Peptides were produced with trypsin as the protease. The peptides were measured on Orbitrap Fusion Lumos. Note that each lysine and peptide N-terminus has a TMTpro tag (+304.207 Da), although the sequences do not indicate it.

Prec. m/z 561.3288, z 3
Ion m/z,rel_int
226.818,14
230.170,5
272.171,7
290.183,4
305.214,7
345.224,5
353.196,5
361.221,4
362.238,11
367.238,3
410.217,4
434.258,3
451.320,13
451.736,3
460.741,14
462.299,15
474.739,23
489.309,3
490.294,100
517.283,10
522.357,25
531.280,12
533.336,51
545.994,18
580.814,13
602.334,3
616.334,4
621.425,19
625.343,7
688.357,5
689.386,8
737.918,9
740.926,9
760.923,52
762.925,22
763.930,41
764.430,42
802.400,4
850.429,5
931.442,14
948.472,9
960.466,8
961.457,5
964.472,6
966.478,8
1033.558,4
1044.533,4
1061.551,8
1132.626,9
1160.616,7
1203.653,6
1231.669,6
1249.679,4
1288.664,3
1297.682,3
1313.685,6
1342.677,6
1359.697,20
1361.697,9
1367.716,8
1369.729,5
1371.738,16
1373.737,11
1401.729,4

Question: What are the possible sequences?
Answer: T(fo)RDNEIVAK - 90%

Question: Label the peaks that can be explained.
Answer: 305.214 tag ion | 353.196 b_3^2 | 410.217 b_4^2 | 434.258 b_1 | 451.320 y_1 | 474.739 b_5^2 | 522.357 y_2 | 531.280 b_6^2 | 580.814 b_7^2 | 616.334 b_8^2 | 621.425 y_3 | 688.357 b_3-NH3 | 802.400 b_4-NH3 | 931.442 b_5-NH3 | 948.472 b_5 | 1033.558 a_6 | 1044.533 b_6-NH3 | 1061.551 b_6 | 1132.626 a_7 | 1160.616 b_7 | 1231.669 b_8

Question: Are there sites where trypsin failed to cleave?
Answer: 1 missed, following R2.